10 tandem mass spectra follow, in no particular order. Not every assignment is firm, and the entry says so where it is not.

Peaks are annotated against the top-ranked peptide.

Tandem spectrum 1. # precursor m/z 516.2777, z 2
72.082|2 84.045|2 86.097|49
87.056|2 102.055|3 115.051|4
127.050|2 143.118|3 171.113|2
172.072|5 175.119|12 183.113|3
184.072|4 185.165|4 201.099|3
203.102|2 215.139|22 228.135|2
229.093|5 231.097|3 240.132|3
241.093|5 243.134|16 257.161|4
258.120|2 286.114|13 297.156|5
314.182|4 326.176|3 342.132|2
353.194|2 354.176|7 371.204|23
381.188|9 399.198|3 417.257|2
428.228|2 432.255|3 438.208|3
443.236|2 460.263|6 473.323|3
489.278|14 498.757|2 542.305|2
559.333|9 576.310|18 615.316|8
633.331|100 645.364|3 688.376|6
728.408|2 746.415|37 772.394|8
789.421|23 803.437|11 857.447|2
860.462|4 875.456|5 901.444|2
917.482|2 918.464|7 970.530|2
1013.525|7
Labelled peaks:
72.082  V immonium
84.045  E-H2O immonium
86.097  L/I immonium
87.056  N immonium
102.055  E immonium
175.119  y1
215.139  a2
243.134  b2
326.176  b3-H2O
443.236  y3-NH3
460.263  y3
542.305  y4-NH3
559.333  y4
688.376  y5
772.394  y6-NH3
789.421  y6
901.444  y7-NH3
918.464  y7
Plausible peptides: {"IETEVNK[Carbamyl]R": "good, 90%"}
Monoisotopic mass: 1030.5407 Da; Cleavages seen: 6 of 7; Order not shown by the fragments: N6-K7

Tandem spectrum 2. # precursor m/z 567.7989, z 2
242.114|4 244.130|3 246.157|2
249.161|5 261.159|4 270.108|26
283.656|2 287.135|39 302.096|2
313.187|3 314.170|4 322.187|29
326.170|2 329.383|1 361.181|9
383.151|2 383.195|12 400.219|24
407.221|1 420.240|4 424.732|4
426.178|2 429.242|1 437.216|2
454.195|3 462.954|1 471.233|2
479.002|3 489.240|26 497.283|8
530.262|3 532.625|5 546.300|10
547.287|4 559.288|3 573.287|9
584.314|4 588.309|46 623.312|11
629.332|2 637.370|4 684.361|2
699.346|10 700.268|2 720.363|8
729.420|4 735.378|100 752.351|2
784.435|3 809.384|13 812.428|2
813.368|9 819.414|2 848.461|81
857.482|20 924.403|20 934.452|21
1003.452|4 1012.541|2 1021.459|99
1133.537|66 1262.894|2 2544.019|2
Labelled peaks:
261.159  internal-LF
270.108  b2-NH3
287.135  b2
361.181  y3
383.195  b3-NH3
400.219  b3
424.732  y7 2+
471.233  y4-H2O
489.240  y4
530.262  b4-NH3
547.287  b4
559.288  p-NH3 2+
588.309  y5
629.332  b5-NH3
735.378  y6
848.461  y7
Plausible peptides: {"DK[Carbamyl]LFVQEGR": "good, 90%"}
Monoisotopic mass: 1133.5829 Da; Cleavages seen: 5 of 8; Order not shown by the fragments: D1-K2, E7-R9

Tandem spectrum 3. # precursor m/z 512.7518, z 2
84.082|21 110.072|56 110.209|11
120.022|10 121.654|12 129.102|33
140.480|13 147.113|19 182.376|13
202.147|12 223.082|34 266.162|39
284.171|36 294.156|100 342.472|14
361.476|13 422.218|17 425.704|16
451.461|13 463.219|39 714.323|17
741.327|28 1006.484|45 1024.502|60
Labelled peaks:
84.082  K-NH3 immonium
110.072  H immonium
129.102  y1-H2O
147.113  y1
266.162  a2
284.171  y2
294.156  b2
422.218  b3
463.219  y7 2+
714.323  y6-NH3
741.327  b6
1024.502  p
Plausible peptides: {"VH[Carbamidomethyl]QGFDHK": "tentative, 60%"}

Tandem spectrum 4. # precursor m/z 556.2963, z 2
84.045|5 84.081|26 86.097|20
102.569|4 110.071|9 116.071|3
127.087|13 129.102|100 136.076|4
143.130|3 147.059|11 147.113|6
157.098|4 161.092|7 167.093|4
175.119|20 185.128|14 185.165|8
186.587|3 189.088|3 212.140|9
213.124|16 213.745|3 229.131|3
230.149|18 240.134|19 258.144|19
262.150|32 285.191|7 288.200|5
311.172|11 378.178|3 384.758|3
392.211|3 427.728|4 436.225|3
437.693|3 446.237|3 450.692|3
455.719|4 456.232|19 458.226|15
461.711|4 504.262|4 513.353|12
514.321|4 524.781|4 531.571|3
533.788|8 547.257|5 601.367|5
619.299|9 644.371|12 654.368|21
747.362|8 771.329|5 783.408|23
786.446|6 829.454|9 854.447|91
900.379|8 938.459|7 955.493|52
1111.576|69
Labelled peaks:
84.045  E-H2O immonium
110.071  H immonium
129.102  a1
157.098  b1
175.119  y1
230.149  a2
240.134  b2-H2O
258.144  b2
311.172  b3-H2O
392.211  y7 2+
427.728  y8 2+
456.232  y4
458.226  b4
654.368  y6
783.408  y7
854.447  y8
938.459  y9-NH3
955.493  y9
Plausible peptides: {"[Carbamidomethyl]-VTAEVVSHGR": "good, 85%"}
Monoisotopic mass: 1110.5782 Da; Cleavages seen: 6 of 9; Order not shown by the fragments: S7-G9

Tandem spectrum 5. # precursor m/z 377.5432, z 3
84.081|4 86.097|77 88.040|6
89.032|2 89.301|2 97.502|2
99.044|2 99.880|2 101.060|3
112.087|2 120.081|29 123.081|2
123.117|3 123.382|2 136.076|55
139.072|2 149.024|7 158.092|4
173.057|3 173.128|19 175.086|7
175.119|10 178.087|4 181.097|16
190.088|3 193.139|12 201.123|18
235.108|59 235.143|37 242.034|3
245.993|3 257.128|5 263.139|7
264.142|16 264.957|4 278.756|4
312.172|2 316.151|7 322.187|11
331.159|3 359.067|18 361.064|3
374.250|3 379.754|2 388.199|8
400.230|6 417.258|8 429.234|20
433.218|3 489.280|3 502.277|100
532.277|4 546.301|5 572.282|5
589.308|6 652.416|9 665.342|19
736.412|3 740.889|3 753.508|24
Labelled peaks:
86.097  L/I immonium
88.040  D immonium
112.087  R-NH3 immonium
158.092  y1-NH3
173.128  a2
175.119  y1
201.123  b2
316.151  internal-SLD
400.230  y3-NH3
417.258  y3
429.234  b4
532.277  y4
572.282  y5-NH3
589.308  y5
Plausible peptides: {"LSLDIGDAK[Carbamyl]R": "fair, 75%"}

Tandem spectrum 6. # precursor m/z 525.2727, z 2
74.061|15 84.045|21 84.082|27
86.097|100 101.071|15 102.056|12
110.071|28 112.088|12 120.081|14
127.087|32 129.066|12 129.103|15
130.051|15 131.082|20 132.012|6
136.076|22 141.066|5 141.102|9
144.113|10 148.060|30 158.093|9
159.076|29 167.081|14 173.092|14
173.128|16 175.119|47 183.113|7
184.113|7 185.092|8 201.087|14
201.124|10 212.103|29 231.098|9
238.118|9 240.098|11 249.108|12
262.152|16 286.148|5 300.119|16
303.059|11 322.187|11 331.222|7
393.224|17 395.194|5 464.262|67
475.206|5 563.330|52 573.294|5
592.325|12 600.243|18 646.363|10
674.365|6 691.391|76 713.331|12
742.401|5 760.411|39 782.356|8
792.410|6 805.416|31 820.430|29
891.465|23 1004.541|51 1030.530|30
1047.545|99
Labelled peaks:
84.045  E-H2O immonium
101.071  Q immonium
102.056  E immonium
112.088  R-NH3 immonium
120.081  F immonium
131.082  a2
141.066  b2-H2O
158.093  y1-NH3
159.076  b2
175.119  y1
212.103  b3-H2O
322.187  y2
393.224  y3
464.262  y4
563.330  y5
674.365  y6-NH3
691.391  y6
820.430  y7
891.465  y8
Plausible peptides: {"ASAEQVAAFR": "firm, 99%"}
Monoisotopic mass: 1048.5302 Da; Cleavages seen: 8 of 9; Order not shown by the fragments: A1-S2

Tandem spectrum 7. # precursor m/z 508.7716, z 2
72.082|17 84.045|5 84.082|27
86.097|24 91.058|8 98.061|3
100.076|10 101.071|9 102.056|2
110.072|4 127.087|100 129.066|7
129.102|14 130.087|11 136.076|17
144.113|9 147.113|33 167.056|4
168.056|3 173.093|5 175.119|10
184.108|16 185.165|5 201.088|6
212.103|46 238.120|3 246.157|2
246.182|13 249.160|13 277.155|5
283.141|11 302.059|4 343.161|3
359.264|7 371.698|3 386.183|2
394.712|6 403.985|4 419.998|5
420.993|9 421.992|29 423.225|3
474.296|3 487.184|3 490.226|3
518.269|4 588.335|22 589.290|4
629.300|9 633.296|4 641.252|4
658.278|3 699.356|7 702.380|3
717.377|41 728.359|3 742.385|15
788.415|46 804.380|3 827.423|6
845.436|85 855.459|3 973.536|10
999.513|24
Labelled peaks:
72.082  V immonium
84.045  E-H2O immonium
84.082  K-NH3 immonium
86.097  L/I immonium
101.071  internal-GA-CO
102.056  E immonium
129.066  internal-GA
129.102  y1-H2O
130.087  y1-NH3
144.113  a1
147.113  y1
173.093  internal-AE-CO
201.088  internal-AE
212.103  b2-NH3
246.182  y2
283.141  b3-NH3
343.161  internal-NDL
359.264  y3
386.183  b7 2+
394.712  y7 2+
423.225  y8 2+
474.296  y4
588.335  y5
641.252  b6-NH3
658.278  b6
717.377  y6
788.415  y7
827.423  y8-H2O
845.436  y8
Plausible peptides: {"K[Carbamyl]GAENDLVK": "good, 90%"}
Monoisotopic mass: 1015.5298 Da; Cleavages seen: 8 of 8; Order not shown by the fragments: none

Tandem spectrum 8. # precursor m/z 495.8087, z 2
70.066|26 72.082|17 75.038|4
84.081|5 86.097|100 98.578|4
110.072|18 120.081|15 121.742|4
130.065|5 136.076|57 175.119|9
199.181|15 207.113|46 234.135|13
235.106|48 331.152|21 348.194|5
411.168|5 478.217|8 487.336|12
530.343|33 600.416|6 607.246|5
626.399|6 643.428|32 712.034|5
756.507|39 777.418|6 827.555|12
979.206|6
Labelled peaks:
86.097  L/I immonium
136.076  Y immonium
175.119  y1
207.113  a2
235.106  b2
348.194  b3
530.343  y4
626.399  y5-NH3
643.428  y5
756.507  y6
827.555  y7
Plausible peptides: {"YALLAK[Carbamyl]LR": "good, 85%"}
Monoisotopic mass: 989.6022 Da; Cleavages seen: 5 of 7; Order not shown by the fragments: A5-L7

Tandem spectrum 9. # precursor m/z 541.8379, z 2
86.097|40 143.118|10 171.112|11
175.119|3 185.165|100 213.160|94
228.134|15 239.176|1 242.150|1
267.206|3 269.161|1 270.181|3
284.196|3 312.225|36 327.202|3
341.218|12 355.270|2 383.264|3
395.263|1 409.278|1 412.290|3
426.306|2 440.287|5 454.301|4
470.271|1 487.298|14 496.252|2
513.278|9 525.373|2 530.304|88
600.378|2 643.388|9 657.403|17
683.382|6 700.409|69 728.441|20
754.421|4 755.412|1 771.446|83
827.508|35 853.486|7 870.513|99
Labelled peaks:
86.097  L/I immonium
143.118  internal-VA-CO
171.112  internal-VA
175.119  y1
185.165  a2
213.160  b2
228.134  internal-VAG
242.150  internal-AGL
269.161  internal-PK[Carbamyl]
284.196  internal-IVA
312.225  b3
341.218  internal-IVAG
355.270  a4
383.264  b4
412.290  a5
440.287  b5
513.278  y4-NH3
530.304  y4
643.388  y5
683.382  y6-NH3
700.409  y6
754.421  y7-NH3
771.446  y7
853.486  y8-NH3
870.513  y8
Plausible peptides: {"VIVAGLPK[Carbamyl]SR": "good, 90%"}
Monoisotopic mass: 1081.6608 Da; Cleavages seen: 6 of 9; Order not shown by the fragments: V1-I2, P7-S9

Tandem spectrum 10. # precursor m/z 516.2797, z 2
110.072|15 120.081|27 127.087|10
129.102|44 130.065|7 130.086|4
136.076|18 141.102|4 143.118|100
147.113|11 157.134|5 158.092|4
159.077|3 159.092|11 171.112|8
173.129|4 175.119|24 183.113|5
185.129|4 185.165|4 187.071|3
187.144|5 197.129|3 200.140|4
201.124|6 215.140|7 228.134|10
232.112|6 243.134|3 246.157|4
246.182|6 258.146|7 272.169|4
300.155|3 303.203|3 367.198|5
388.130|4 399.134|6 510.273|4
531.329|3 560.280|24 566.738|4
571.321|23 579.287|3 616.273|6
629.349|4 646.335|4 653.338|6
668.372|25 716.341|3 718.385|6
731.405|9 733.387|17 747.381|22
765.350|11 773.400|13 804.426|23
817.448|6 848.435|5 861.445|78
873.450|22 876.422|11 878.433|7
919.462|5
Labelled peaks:
129.102  y1-H2O
130.086  y1-NH3
143.118  a1
147.113  y1
159.092  W immonium
171.112  b1
200.140  a2
228.134  b2
246.182  y2
531.329  y4
804.426  y7
861.445  y8
Plausible peptides: {"[Carbamidomethyl]-IGGSEWVVK": "speculative, 35%", "IGGSE[Carbamidomethyl]WVVK": "speculative, 15%"}

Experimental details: Origin (species): Pseudomonas aeruginosa BWHPSA046. Protease used: trypsin. Measurements were performed with Q Exactive Plus as the instrument. These are deconvoluted peaks, so an ion of higher charge, the precursor included, can appear at its 1+ m/z.